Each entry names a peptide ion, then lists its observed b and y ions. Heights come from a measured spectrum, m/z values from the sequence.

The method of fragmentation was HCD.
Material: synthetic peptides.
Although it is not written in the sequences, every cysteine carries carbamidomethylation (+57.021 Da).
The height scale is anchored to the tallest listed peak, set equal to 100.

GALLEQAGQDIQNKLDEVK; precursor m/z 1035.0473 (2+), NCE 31
147.113/15 "y1"
242.150/100 "b3"
246.181/24 "y2"
355.234/33 "b4"
375.224/18 "y3"
484.277/27 "b5"
490.251/27 "y4"
603.335/24 "y5"
612.335/12 "b6"
665.354/6 "y11^2"
683.372/18 "b7"
731.430/12 "y6"
793.413/9 "y14^2"
845.473/15 "y7"
857.934/18 "y15^2"
868.452/3 "b9"
914.476/15 "y16^2"
971.018/6 "y17^2"
973.531/18 "y8"
983.479/12 "b10"
1086.615/21 "y9"
1096.563/6 "b11"
1201.642/24 "y10"
1329.701/9 "y11"
1386.722/45 "y12"
1457.759/24 "y13"

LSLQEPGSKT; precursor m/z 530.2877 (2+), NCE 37
120.066/10 "y1"
201.123/24 "b2"
245.137/3 "y5^2"
248.160/9 "y2"
335.193/4 "y3"
392.214/6 "y4"
430.230/1 "y8^2"
442.266/3 "b4"
489.267/100 "y5"
571.309/3 "b5"
618.309/12 "y6"
746.368/9 "y7"
859.452/10 "y8"
946.484/15 "y9"

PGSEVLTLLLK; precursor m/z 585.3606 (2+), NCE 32
147.113/52 "y1"
155.081/64 "b2"
242.114/34 "b3"
260.197/45 "y2"
371.156/50 "b4"
373.281/23 "y3"
470.225/34 "b5"
486.365/20 "y4"
583.309/18 "b6"
587.413/39 "y5"
684.356/16 "b7"
700.497/59 "y6"
797.440/20 "b8"
799.565/45 "y7"
910.524/16 "b9"
928.608/18 "y8"
1015.640/48 "y9"
1023.608/2 "b10"
1072.661/100 "y10"

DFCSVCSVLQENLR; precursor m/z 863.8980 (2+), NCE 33
175.119/15 "y1"
263.103/29 "b2"
288.203/6 "y2"
402.246/19 "y3"
423.133/22 "b3"
510.165/5 "b4"
531.289/23 "y4"
609.234/4 "b5"
659.347/31 "y5"
772.431/52 "y6"
871.500/17 "y7"
958.532/40 "y8"
1118.562/100 "y9"
1217.631/23 "y10"
1304.663/33 "y11"
1464.693/6 "y12"

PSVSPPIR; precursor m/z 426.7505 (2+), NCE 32
175.119/29 "y1"
185.092/38 "b2"
241.658/3 "y4^2"
284.160/6 "b3"
288.203/2 "y2"
371.193/5 "b4"
378.224/1 "y7^2"
385.256/6 "y3"
482.309/50 "y4"
569.341/70 "y5"
668.409/46 "y6"
755.441/100 "y7"

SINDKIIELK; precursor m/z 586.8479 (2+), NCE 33
147.113/58 "y1"
201.123/45 "b2"
260.197/70 "y2"
315.166/7 "b3"
372.255/3 "y6^2"
389.239/19 "y3"
429.768/6 "y7^2"
430.193/11 "b4"
486.790/45 "y8^2"
502.324/35 "y4"
543.332/14 "y9^2"
558.288/12 "b5"
615.408/34 "y5"
671.372/32 "b6"
743.503/28 "y6"
784.456/18 "b7"
858.529/31 "y7"
913.499/30 "b8"
972.572/100 "y8"
1026.583/7 "b9"

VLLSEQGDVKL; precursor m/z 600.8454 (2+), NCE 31
132.102/3 "y1"
213.160/84 "b2"
260.197/20 "y2"
326.244/7 "b3"
359.265/16 "y3"
413.276/2 "b4"
474.292/2 "y4"
494.769/5 "y9^2"
531.314/13 "y5"
542.318/3 "b5"
551.311/1 "y10^2"
659.372/14 "y6"
788.415/18 "y7"
842.425/5 "b8"
875.447/89 "y8"
988.531/100 "y9"
1101.615/14 "y10"

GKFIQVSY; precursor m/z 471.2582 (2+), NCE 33
182.081/100 "y1"
186.124/11 "b2"
269.113/74 "y2"
287.671/4 "b5^2"
333.192/15 "b3"
337.205/3 "b6^2"
368.182/2 "y3"
380.721/6 "b7^2"
446.276/17 "b4"
496.240/2 "y4"
574.335/32 "b5"
673.403/24 "b6"
760.435/8 "b7"

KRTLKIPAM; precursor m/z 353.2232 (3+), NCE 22
150.058/75 "y1"
221.095/6 "y2"
314.219/1 "b5^2"
318.148/4 "y3"
370.761/9 "b6^2"
419.287/9 "b7^2"
454.806/100 "b8^2"
465.284/3 "y8^2"
499.335/2 "b4"
559.327/2 "y5"
627.430/2 "b5"
740.514/7 "b6"

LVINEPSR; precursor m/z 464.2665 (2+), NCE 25
213.160/57 "b2"
326.244/4 "b3"
358.190/21 "y6^2"
359.204/19 "y3"
407.725/2 "y7^2"
440.287/1 "b4"
488.246/12 "y4"
569.329/1 "b5"
602.289/45 "y5"
715.373/100 "y6"
814.442/7 "y7"

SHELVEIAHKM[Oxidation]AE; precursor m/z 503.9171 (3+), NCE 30
148.060/24 "y1"
219.098/10 "y2"
225.098/100 "b2"
316.147/17 "y5^2"
348.172/5 "b6^2"
351.666/18 "y6^2"
354.141/39 "b3"
366.133/3 "y3"
404.714/3 "b7^2"
408.208/15 "y7^2"
440.232/3 "b8^2"
467.225/31 "b4"
472.729/6 "y8^2"
494.228/19 "y4"
508.762/3 "b9^2"
522.263/11 "y9^2"
566.293/27 "b5"
572.809/9 "b10^2"
578.805/19 "y10^2"
631.287/30 "y5"
643.326/46 "y11^2"
646.327/6 "b11^2"
695.336/58 "b6"
702.324/27 "y6"
711.856/2 "y12^2"
808.420/12 "b7"
815.408/10 "y7"
879.457/8 "b8"
944.451/8 "y8"
1043.519/4 "y9"